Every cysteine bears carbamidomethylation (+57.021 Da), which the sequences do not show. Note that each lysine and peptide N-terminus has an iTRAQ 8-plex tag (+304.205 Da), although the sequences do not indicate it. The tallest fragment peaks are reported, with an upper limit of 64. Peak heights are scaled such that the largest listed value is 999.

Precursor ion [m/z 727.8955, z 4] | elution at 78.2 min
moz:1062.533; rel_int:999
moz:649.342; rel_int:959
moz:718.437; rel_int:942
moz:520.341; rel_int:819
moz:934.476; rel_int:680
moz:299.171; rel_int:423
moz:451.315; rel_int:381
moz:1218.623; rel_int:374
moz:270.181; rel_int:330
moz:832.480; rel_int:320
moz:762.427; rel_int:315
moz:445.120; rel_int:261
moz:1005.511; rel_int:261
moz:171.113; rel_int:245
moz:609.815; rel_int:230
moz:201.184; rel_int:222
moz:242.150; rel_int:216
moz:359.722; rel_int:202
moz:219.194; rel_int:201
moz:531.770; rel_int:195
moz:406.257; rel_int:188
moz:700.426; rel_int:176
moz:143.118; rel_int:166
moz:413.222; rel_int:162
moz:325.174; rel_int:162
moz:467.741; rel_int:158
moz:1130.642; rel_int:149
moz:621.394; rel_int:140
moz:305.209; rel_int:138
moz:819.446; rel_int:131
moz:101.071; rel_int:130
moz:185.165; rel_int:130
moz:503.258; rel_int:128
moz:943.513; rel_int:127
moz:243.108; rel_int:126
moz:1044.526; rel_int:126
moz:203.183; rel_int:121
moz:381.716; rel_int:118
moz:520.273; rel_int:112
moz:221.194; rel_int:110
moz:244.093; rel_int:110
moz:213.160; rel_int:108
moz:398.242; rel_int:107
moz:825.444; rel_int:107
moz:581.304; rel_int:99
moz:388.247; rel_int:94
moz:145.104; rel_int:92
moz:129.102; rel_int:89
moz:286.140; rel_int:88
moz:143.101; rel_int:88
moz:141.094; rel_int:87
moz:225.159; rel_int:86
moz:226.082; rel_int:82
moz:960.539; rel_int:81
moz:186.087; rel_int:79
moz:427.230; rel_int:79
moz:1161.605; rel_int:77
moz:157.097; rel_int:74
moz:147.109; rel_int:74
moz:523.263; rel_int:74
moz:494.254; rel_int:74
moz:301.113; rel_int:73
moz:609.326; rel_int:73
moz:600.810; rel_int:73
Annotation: 101.071 = immonium Q, 244.093 = internal GDA, 270.181 = internal VGL, 286.140 = internal LGD, 299.171 = internal LQG, 301.113 = internal GDAG, 305.209 = cleaved tag, 398.242 = internal VLQG, 406.257 = b1, 413.222 = y4^2, 427.230 = internal QGLQ, 451.315 = y1, 649.342 = b3, 762.427 = b4, 819.446 = b5, 825.444 = y4, 934.476 = b6, 943.513 = y15-18^2, 1005.511 = b7, 1044.526 = b8-18, 1062.533 = b8, 1161.605 = b9, 1218.623 = b10
Proposed peptide: TNELGDAGVGLVLQGLQNP[+15.9949]TCK, leaning
Precursor neutral mass: 2907.553 Da

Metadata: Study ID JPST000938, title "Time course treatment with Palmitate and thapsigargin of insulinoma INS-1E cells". The biological source of the sample is Rattus rattus. Enzyme: trypsin. How were the spectra acquired? On LTQ Orbitrap Velos, using HCD.